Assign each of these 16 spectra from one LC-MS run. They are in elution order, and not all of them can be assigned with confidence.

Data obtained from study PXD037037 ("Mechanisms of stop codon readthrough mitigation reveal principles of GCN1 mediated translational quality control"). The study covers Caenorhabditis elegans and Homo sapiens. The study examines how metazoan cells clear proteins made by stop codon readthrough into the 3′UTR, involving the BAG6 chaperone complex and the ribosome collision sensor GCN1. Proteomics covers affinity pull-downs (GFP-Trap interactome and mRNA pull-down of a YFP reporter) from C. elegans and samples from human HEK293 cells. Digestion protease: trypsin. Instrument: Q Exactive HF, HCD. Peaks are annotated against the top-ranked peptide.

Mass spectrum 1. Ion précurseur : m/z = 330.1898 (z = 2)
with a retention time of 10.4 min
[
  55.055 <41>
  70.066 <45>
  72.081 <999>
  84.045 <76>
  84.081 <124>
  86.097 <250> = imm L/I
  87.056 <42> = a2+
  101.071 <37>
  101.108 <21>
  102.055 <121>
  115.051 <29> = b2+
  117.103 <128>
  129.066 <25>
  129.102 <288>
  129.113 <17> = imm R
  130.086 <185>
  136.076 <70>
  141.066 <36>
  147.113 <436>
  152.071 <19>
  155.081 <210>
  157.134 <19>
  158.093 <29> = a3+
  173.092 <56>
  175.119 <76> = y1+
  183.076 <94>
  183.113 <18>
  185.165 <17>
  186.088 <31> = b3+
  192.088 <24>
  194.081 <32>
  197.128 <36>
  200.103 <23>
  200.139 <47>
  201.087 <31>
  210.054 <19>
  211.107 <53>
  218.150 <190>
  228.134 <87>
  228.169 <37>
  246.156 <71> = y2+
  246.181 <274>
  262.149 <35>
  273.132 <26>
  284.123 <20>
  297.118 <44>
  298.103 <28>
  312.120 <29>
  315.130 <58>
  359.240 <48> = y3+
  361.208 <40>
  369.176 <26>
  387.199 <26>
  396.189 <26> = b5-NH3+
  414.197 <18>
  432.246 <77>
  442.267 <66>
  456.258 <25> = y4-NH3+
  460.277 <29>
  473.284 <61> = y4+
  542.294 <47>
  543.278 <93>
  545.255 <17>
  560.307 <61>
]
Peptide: GGANIAR isolated at M+1, probability 75%; or GAGLDVK, probability 5%
More than one sequence is compatible with the scan.

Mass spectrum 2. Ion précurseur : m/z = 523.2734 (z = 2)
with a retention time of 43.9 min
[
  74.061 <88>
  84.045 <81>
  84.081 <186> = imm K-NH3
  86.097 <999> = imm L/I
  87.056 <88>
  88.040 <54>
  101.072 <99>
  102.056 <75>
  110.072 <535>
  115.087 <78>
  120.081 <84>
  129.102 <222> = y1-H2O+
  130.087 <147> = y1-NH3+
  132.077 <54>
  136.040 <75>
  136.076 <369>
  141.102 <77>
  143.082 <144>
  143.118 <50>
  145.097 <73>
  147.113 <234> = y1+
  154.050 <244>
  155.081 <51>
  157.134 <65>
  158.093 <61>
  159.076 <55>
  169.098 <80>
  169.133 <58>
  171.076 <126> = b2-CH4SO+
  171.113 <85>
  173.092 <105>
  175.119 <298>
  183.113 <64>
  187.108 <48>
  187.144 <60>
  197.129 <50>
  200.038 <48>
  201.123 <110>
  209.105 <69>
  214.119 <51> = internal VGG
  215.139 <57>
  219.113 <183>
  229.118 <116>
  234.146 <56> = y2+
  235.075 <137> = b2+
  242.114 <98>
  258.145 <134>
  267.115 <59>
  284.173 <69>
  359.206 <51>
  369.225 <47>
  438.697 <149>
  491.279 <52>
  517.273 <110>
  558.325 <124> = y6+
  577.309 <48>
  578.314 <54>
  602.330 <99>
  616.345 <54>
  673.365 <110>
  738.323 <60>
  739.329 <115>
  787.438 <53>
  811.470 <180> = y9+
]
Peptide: SM(+15.99)GPVGGPLSK, probability 65%

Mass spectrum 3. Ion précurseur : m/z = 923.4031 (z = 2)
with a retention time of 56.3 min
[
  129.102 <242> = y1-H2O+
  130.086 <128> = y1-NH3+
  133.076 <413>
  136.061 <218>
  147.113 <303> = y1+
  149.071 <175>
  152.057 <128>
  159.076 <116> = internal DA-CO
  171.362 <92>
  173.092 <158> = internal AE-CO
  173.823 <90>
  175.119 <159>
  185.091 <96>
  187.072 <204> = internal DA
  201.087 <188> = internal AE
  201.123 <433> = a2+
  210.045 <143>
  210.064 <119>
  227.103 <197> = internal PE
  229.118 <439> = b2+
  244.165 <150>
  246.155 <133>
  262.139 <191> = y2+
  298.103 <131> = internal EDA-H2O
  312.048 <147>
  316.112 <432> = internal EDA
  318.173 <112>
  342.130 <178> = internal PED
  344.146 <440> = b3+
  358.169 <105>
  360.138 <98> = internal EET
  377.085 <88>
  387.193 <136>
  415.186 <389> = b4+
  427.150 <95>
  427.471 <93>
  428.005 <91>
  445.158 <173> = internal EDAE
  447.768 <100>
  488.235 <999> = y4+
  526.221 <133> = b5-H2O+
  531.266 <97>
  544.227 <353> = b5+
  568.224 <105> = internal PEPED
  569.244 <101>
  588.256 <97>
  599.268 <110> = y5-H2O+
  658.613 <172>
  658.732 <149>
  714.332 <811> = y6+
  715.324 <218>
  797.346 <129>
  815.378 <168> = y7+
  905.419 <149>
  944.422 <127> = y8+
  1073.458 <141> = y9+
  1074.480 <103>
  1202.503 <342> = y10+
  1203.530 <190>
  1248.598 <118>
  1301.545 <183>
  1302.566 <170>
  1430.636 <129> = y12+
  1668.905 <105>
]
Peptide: VEDAEVEEETPEPEDK isolated at M+1, probability 99%
Intensity explained: 62%
From protein: Equilibrative nucleoside transporter 3 (ent-2, Q93871)
Residues: 16-31
Order not fixed by the main ion series: V1-E2, P11-E12, P13-E14

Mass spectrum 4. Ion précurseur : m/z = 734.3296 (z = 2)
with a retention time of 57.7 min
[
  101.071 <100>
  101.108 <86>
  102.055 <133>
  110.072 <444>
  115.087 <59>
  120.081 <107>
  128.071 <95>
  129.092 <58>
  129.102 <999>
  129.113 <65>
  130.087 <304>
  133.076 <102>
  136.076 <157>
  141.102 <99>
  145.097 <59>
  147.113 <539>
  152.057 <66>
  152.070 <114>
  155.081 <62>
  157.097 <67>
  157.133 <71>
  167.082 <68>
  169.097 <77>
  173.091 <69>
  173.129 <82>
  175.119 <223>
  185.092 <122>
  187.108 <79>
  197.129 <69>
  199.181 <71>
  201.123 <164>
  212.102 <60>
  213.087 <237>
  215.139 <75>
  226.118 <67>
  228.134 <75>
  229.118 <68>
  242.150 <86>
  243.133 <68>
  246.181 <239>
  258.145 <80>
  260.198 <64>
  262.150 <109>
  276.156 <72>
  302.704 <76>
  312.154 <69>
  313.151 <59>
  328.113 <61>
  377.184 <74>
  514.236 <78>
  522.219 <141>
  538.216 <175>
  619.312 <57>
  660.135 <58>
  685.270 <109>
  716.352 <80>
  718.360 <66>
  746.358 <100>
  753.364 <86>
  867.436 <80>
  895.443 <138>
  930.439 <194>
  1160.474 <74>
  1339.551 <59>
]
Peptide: unknown

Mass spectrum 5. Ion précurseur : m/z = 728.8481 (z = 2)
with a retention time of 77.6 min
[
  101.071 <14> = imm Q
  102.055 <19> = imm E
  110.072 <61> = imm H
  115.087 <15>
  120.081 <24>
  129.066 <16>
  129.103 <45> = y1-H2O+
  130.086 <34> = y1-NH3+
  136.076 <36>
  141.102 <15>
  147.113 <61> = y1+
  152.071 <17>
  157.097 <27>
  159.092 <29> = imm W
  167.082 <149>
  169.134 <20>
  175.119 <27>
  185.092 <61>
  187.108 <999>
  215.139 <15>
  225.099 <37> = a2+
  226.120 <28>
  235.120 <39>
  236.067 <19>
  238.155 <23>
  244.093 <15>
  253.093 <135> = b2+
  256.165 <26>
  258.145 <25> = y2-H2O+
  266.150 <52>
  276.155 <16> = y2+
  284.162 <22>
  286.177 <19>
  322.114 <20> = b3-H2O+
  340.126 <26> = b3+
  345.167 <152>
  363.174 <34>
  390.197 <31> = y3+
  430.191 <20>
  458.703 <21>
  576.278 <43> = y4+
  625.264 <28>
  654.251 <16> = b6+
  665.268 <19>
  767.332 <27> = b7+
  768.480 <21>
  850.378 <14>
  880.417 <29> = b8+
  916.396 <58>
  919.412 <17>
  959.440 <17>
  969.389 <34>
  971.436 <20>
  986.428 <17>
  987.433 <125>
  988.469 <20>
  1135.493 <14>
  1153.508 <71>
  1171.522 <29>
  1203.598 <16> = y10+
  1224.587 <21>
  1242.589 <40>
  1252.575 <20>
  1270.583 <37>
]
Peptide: DHSQADLIWNEK isolated at M+1, probability 99%
Intensity explained: 21%
From protein: Endocytosis protein RME-8 (rme-8, G5ED36)
Residues: 774-785
Order not fixed by the main ion series: D1-H2, Q4-D6

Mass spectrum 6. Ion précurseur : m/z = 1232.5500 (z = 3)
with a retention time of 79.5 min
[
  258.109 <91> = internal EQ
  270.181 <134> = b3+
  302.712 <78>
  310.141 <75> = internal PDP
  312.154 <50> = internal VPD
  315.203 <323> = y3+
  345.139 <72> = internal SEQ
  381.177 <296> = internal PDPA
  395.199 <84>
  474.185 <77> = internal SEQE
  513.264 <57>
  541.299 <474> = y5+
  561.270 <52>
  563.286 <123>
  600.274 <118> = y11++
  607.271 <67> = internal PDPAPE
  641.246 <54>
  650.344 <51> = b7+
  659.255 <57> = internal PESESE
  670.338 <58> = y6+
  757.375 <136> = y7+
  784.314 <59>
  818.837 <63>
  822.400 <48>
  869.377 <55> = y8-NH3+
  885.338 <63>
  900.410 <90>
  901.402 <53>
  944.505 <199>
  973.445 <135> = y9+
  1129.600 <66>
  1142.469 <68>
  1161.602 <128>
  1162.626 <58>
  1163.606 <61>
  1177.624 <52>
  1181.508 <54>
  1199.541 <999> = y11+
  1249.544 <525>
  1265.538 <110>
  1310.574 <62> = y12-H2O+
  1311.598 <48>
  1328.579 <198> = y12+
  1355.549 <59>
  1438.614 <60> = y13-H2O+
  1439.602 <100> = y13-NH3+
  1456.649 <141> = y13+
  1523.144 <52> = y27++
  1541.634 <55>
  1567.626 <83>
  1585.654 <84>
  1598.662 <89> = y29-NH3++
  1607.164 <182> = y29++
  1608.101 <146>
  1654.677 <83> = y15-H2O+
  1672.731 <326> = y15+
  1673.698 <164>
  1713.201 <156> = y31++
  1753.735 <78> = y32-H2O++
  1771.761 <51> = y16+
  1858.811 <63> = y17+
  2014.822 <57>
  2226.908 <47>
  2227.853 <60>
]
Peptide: VAVPDPAPESKDEENEESVSEQEPESESEPEPAK isolated at M+1, probability 90%
Intensity explained: 62%
From protein: Protein PFC0760c-like (CELE_T12D8.9, G5EFT0)
Residues: 729-762
Order not fixed by the main ion series: V1-V3, P4-D5, P6-A7, P8-E17, S20-E21, P24-E25, S26-E27, P30-E31, P32-K34

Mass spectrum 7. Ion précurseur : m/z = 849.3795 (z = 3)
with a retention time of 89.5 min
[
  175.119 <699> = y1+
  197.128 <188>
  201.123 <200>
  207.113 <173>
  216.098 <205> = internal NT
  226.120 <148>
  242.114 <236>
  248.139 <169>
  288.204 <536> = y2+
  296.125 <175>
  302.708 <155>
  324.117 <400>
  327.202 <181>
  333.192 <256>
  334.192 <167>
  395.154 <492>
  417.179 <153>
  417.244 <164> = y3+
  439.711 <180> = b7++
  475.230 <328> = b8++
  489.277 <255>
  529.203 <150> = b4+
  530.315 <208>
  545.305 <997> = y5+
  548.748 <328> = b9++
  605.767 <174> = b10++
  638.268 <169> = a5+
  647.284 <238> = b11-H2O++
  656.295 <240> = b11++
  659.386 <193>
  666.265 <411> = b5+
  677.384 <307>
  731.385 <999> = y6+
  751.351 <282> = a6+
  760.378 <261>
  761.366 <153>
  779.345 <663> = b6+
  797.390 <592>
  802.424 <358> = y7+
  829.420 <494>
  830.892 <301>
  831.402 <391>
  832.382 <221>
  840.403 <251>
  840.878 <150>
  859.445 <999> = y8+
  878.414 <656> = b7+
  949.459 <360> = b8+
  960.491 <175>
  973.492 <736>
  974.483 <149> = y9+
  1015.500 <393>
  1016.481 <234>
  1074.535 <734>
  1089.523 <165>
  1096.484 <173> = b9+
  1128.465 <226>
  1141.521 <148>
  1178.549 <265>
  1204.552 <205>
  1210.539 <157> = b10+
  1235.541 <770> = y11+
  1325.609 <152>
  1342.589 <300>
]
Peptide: FEHDHIVAM(+15.99)NTC(+57.02)TN(+0.98)GAWGAEIR, probability 80%; or FEHDHIVAM(+15.99)NTC(+57.02)TNGAWGAEIR isolated at M+1, probability 5%
Either deamidation, or the instrument picked a heavier isotope.
From protein: Probable galaptin lec-8 (lec-8, Q09610)
Residues: 57-78

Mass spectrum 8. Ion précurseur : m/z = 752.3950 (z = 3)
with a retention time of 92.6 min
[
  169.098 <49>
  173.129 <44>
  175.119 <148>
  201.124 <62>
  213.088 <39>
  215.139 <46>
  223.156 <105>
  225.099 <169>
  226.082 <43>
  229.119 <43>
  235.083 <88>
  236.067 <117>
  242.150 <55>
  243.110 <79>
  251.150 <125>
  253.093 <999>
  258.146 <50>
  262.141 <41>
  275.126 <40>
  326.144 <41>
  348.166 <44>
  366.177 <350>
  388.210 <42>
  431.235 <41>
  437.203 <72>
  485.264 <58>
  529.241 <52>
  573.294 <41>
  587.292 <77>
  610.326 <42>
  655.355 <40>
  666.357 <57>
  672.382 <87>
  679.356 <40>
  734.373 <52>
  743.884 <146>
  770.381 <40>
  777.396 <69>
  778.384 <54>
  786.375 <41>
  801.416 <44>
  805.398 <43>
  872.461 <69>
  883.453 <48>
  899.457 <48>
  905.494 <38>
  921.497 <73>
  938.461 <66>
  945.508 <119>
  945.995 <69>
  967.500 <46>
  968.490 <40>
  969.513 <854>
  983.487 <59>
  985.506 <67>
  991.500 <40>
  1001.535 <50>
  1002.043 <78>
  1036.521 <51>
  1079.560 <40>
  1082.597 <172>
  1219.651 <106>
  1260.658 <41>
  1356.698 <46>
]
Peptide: not identified

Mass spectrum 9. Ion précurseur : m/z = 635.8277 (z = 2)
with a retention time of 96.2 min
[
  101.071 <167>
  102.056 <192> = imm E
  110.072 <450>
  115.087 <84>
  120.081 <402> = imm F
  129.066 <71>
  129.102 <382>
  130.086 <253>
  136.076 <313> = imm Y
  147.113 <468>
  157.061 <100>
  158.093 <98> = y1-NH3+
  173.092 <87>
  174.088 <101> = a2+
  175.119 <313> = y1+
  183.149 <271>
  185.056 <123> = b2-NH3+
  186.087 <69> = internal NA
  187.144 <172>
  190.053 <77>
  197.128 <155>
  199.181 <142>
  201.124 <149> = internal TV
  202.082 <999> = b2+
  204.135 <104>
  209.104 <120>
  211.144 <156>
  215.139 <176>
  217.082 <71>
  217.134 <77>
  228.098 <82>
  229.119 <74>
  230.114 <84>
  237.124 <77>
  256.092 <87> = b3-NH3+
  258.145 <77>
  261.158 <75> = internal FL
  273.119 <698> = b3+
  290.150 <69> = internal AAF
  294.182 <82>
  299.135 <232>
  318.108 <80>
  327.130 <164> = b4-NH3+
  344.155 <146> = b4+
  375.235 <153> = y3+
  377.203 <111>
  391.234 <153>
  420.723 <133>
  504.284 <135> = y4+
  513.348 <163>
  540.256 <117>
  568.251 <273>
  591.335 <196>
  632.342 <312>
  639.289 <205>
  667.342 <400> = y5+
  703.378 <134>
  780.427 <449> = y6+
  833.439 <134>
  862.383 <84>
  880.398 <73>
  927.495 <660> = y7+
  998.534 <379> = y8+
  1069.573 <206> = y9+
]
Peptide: SNAAFLYETVR, probability 99%
Intensity explained: 50%
From protein: Vitellogenin-6 (vit-6, P18948)
Residues: 851-861
Order not fixed by the main ion series: S1-N2, T9-V10

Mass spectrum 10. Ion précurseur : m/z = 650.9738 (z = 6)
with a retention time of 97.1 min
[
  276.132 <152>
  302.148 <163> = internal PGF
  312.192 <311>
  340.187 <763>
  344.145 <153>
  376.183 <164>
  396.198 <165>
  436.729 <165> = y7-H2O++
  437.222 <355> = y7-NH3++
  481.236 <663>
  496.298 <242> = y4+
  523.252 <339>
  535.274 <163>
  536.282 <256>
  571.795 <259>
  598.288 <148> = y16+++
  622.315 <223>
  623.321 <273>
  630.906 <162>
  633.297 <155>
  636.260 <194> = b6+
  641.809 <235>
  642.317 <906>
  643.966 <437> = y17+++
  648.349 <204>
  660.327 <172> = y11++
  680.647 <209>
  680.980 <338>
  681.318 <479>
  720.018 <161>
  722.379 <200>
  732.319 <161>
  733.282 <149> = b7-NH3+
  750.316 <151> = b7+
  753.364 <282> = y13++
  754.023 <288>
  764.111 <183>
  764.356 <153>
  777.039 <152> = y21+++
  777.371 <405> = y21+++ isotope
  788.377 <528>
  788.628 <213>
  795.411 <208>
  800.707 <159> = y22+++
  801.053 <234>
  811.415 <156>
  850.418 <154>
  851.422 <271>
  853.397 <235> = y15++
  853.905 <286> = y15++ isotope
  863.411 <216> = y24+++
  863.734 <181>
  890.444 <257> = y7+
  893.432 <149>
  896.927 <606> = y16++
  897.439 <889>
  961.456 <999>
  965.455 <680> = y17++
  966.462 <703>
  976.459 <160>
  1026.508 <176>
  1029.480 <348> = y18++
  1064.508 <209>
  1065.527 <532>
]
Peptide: TADSNFNPPGFYSTAATVQHSAEADRSADQHEHLAR isolated at M+2, probability 90%
Intensity explained: 30%
From protein: ER membrane protein complex subunit 4 (perm-3, Q9N4N3)
Residues: 19-54
Order not fixed by the main ion series: T1-F6, P8-Y12, S13-T14, A16-V18, A22-E23, A24-D25, R26-D29, Q30-E32, H33-R36

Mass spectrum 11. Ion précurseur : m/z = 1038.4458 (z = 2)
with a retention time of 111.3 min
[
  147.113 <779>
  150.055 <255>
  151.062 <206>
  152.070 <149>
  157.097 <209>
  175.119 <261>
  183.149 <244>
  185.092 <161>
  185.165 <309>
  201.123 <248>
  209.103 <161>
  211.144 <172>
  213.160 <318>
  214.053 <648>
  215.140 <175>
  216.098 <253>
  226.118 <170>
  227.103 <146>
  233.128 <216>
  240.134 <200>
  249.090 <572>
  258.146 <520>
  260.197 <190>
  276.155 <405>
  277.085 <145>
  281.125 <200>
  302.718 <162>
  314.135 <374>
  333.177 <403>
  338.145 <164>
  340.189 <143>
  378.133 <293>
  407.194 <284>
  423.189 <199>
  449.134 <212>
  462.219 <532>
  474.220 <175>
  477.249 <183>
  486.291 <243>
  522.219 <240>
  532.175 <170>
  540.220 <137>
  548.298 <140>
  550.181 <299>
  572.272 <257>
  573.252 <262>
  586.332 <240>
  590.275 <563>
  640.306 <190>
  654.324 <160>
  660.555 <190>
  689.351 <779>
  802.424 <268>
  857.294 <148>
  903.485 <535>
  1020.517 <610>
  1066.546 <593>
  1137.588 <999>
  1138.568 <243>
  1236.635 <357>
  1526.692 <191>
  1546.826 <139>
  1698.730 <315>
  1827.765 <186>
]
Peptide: unassigned

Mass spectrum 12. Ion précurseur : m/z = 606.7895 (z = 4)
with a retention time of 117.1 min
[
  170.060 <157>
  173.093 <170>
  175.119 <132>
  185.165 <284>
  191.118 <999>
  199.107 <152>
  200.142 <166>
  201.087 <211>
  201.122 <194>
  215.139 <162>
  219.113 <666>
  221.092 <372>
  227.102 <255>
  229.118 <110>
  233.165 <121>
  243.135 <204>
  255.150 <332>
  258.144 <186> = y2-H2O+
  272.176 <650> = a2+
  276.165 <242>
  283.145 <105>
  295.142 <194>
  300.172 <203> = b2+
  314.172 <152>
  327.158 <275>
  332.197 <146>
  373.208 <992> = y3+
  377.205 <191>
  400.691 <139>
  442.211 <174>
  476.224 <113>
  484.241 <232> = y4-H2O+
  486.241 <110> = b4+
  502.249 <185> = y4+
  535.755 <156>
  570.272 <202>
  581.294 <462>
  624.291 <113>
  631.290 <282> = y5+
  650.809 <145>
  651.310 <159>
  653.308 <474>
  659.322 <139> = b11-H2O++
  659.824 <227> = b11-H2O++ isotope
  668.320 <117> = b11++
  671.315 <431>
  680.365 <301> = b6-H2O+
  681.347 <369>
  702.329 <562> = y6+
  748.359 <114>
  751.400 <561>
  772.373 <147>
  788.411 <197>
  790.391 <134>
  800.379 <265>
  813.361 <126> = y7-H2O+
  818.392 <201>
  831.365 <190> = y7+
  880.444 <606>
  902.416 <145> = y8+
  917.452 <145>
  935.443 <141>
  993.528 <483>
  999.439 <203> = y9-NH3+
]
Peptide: WLADLVHHDFTANAEAEEPEK isolated at M+2, probability 80%; or WLADLVHHDFTAN(+0.98)AEAEEPEK isolated at M+1, probability 5%
Either deamidation, or the instrument picked a heavier isotope.
From protein: Pseudouridylate synthase 1 homolog (pus-1, Q9XXN0)
Residues: 346-366

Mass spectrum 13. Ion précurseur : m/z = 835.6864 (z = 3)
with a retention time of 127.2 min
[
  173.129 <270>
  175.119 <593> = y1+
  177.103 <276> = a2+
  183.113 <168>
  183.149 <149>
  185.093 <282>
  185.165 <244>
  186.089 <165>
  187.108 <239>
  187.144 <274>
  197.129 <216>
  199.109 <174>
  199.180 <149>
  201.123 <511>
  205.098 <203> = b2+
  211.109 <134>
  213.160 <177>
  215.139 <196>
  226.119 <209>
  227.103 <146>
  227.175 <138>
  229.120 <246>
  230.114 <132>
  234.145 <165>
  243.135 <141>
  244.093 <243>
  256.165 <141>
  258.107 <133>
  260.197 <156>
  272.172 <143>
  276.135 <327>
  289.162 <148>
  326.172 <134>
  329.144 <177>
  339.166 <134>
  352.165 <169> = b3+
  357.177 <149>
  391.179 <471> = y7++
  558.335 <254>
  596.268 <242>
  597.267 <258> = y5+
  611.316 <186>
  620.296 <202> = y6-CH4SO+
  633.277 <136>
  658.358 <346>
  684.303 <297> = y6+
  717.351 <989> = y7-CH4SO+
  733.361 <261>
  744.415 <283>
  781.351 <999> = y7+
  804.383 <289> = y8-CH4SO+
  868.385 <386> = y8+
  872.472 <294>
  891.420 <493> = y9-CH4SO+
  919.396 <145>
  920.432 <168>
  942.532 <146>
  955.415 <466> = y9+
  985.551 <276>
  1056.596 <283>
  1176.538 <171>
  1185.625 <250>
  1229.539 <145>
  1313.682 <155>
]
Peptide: GFFQDTGFSSSDSWSSPSTSSM(+15.99)R isolated at M+1, probability 90%
Intensity explained: 37%
From protein: Store-operated calcium entry-associated regulatory factor (CELE_T06D8.9, Q22254)
Residues: 283-305
Order not fixed by the main ion series: G1-F2, Q4-W14, T19-M22

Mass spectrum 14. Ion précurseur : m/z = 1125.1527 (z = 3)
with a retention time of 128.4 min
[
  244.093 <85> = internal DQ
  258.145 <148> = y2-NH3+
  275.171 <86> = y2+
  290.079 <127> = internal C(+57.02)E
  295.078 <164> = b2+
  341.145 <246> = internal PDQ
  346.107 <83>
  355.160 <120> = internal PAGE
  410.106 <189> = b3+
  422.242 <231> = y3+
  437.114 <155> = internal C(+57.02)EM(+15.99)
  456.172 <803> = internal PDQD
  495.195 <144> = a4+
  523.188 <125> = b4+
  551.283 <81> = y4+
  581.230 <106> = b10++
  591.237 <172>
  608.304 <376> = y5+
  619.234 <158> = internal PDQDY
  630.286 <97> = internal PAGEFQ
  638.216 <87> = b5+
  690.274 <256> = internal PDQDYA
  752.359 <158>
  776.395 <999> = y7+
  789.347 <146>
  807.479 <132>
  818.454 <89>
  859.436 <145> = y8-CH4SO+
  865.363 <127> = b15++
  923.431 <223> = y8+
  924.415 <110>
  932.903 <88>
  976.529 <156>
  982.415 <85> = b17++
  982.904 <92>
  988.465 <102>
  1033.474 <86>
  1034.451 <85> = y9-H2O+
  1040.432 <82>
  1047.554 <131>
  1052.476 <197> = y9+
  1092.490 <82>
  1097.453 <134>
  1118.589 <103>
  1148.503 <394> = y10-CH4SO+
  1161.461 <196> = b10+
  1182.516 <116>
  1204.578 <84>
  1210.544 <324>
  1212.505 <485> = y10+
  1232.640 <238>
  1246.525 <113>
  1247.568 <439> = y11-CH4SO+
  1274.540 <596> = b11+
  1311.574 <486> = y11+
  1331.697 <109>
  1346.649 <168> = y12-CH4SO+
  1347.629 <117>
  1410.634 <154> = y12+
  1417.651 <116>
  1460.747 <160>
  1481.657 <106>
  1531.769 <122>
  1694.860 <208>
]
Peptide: MM(+31.99)DIDSEHLGIPDQDYAVVC(+57.02)EM(+15.99)PAGEFQK, probability 50%; or M(+31.99)MDIDSEHLGIPDQDYAVVC(+57.02)EM(+15.99)PAGEFQK, probability 40%
Too few site-determining ions to place the modification firmly.
From protein: Proliferating cell nuclear antigen (pcn-1, O02115)
Residues: 119-147

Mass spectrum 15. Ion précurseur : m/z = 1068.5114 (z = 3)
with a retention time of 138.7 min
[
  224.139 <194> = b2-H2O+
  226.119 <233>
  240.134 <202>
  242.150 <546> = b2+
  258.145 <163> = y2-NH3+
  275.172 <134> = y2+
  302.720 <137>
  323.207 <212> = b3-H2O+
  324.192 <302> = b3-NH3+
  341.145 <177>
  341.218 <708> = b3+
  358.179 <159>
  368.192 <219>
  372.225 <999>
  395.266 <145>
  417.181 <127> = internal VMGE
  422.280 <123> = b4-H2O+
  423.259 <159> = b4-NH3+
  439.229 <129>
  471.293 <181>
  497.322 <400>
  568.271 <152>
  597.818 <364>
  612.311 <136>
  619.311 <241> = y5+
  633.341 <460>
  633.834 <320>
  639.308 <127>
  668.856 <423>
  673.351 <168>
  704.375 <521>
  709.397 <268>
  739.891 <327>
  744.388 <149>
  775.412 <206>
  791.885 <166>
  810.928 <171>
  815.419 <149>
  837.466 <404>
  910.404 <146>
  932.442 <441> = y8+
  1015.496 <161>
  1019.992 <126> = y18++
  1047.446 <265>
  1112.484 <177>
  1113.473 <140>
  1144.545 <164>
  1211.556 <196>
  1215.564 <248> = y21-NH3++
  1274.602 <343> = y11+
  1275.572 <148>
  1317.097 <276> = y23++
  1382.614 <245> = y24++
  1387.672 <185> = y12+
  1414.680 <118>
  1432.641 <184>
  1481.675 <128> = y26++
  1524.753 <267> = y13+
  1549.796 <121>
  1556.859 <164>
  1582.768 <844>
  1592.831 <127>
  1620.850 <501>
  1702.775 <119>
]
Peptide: QLVVMGEMNYGENTIHININ(+0.98)GQQSQEQK, probability 75%; or QLVVMGEMNYGENTIHIN(+0.98)INGQQSQEQK, probability 15%
Too few site-determining ions to place the modification firmly.
From protein: Vitellogenin-6 (vit-6, P18948)
Residues: 1173-1200

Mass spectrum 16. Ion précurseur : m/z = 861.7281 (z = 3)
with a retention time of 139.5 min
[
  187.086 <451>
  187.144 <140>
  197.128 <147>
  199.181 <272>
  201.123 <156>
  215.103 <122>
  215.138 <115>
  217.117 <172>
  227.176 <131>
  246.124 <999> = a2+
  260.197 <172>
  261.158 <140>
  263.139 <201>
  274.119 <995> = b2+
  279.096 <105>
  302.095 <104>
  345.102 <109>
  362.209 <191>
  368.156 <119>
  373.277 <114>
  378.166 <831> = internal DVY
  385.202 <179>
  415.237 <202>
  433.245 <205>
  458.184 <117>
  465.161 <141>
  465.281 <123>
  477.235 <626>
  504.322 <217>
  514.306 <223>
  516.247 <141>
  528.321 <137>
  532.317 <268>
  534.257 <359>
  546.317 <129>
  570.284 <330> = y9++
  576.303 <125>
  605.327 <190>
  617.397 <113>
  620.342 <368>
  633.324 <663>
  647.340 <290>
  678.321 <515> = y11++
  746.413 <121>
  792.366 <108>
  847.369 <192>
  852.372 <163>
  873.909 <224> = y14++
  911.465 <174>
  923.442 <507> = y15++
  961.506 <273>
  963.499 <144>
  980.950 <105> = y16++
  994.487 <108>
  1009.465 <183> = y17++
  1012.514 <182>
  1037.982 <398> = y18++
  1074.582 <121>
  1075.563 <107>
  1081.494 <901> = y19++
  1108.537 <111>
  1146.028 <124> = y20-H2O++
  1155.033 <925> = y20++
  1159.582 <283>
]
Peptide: SWFSGGDVYLDTDRTFYGPNER isolated at M+1, probability 90%
Intensity explained: 42%
From protein: Peroxiredoxin-like 2A (CELE_R53.5, Q22020)
Residues: 121-142
Order not fixed by the main ion series: S1-W2, Y9-D11, T12-D13, R14-R22